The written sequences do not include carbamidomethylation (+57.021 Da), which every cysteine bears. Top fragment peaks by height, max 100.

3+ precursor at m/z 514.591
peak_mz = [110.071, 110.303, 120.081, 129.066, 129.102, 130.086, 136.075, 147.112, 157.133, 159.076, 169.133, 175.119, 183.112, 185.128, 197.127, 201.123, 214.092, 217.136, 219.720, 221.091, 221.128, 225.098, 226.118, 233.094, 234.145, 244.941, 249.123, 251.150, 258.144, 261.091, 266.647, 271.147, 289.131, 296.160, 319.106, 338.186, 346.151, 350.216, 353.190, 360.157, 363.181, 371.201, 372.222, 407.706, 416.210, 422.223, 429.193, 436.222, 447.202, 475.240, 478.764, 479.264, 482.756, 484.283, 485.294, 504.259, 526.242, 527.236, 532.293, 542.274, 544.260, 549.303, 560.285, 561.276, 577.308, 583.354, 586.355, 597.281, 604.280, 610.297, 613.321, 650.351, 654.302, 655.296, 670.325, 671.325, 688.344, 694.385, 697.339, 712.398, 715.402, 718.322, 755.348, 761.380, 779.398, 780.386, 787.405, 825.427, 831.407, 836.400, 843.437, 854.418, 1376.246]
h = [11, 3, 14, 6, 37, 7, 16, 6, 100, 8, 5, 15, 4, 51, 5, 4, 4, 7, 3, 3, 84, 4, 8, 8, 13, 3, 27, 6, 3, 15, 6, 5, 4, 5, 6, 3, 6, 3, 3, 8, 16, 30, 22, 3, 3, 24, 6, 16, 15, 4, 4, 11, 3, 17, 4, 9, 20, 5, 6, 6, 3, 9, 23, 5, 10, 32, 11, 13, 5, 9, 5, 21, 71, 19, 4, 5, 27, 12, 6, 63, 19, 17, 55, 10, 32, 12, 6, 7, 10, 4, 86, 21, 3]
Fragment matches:
imm Y	136.075
y1	175.119
int VTG	258.144
b2	289.131
int CGT	319.106
b3	346.151
y3	363.181
b4-H2O	429.193
b8-NH3 2+	436.222
b4	447.202
y4	526.242
a5	532.293
b5-H2O	542.274
b5	560.285
y5	597.281
b12-NH3 2+	610.297
y6	654.302
b6-NH3	671.325
b6	688.344
y7	755.348
b7	787.405
y8-H2O	836.400
y8	854.418
Top candidate: KCGTIQVTGAYGMR, 0.99
Modifications: only the fixed ones
Molecular formula: C64H108N20O20S2
Theoretical neutral mass: 1540.7490 Da
Bond coverage: 11 of 13
Organism: Bacillus atrophaeus
Stretches of unproven order: K1-C2, G12-M13
Probably mixed in: ALMEVLHSK, 2+, precursor 514.28. Ions: y1 147.112, b2 185.128, y2 234.145, y3 371.201, y5 583.354, y6 712.398, y7 843.437

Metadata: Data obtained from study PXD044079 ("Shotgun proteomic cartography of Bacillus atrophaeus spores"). organism=Bacillus atrophaeus ATCC 9372. Peptides were produced with trypsin as the protease. Instrument of acquisition: Q Exactive HF.